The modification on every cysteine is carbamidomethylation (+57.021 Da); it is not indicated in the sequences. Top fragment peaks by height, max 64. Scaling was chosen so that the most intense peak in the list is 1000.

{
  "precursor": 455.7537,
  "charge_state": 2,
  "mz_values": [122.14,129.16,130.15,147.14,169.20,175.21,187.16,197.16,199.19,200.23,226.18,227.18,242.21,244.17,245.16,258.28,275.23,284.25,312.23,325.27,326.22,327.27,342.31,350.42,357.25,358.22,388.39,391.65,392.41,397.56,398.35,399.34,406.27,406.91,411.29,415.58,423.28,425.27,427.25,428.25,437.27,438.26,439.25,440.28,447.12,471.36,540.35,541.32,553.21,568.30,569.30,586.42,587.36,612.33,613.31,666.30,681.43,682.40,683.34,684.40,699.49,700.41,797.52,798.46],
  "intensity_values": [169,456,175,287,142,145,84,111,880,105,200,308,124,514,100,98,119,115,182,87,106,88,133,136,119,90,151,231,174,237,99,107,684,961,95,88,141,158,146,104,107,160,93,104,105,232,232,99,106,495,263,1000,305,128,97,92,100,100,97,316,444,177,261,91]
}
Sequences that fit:
1. LIDT(ph)IKK: 0.65
2. LLDT(ph)LKK: 0.30
Peaks accounted for, assuming the first:
mz,ion
147.14,y_1+
275.23,y_2+
388.39,y_3+
569.30,y_4+
684.40,y_5+
797.52,y_6+
399.34,y_6++
227.18,b_2+
342.31,b_3+
129.16,y_1-H2O+
471.36,y_4-H3PO4+
586.42,y_5-H3PO4+
699.49,y_6-H3PO4+
425.27,b_4-H3PO4+
199.19,a_2+
666.30,y_5-H2O+ or b_6-H3PO4+
406.91,precursor-H3PO4++
587.36,y_5-H3PO4+ isotope
700.41,y_6-H3PO4+ isotope
798.46,y_6+ isotope

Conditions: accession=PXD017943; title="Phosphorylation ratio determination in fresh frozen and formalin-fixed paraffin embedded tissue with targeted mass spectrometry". Sample: Homo sapiens. Experimental condition: material: formalin-fixed paraffin-embedded brain tissue; clinical group: normal brain. Tandem mass spectra were obtained on Orbitrap Fusion Lumos. Expect fragment mass errors of up to 0.5 m/z.